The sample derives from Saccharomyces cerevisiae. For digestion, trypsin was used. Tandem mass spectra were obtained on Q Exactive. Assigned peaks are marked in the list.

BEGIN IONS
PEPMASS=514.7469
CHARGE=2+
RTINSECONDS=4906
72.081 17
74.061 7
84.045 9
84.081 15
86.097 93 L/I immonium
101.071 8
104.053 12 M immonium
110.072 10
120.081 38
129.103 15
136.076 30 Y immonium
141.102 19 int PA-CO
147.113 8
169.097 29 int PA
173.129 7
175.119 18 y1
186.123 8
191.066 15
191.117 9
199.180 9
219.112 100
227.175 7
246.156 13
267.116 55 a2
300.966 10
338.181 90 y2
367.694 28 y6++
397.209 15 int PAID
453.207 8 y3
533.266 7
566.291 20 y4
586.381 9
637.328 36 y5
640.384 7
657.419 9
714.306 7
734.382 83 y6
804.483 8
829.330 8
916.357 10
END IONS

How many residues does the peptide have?
It has 8 residues.

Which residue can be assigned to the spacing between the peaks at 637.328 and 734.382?
Observed 97.054, residue mass 97.053, matched to proline (P).

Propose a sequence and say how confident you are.
YMPAIDYR
Probability correct: 99%

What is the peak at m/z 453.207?
It is y3 at m/z 453.207: the last 3 residues (DYR), charge 1+.

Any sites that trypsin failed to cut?
Missed cleavages: none.